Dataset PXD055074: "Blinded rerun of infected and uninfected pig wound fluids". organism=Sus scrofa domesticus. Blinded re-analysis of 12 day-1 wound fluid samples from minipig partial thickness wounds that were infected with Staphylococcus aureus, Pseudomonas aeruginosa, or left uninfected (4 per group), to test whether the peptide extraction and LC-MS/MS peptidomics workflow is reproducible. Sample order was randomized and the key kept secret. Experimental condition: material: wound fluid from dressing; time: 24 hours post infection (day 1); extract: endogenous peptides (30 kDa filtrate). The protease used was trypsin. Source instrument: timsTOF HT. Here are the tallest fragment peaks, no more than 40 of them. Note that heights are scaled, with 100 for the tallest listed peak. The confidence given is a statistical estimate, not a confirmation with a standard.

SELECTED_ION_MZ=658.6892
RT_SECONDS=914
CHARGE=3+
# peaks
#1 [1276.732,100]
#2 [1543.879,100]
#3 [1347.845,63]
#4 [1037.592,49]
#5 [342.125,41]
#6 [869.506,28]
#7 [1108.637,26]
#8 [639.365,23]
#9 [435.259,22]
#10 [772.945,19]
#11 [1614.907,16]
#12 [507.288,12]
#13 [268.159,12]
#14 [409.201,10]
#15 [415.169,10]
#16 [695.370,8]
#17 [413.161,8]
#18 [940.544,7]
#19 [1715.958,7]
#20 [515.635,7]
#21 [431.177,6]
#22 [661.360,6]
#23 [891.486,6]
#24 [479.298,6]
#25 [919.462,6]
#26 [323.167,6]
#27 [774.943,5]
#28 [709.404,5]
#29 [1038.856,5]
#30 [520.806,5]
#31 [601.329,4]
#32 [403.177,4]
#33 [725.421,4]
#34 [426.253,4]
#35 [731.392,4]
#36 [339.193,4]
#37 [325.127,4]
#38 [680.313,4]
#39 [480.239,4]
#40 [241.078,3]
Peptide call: [Acetyl]-SETAPVAPAAPAPAEKTPVK
Conf.: 0.90
Also possible: -
PTMs: acetylation on the N-terminus | Molecular formula: C88H144N22O29 | Calculated monoisotopic mass: 1973.0470 Da | Observed mass: 1973.046 Da | Residues the ladder does not order: S1-E2, P5-A7, P8-A9, P13-K20
Fragment matches: y8 (869.506), y8^2+ (435.259), y9 (940.544), y10 (1037.592), y11 (1108.637), y13 (1276.732), y16 (1543.879), y17 (1614.907), y18 (1715.958), b4 (431.177), y8-H2O^2+ (426.253), b2-H2O (241.078), b3-H2O (342.125), b4-H2O (413.161), b7-H2O (680.313), b10-H2O (919.462), int. PVAPAA (507.288)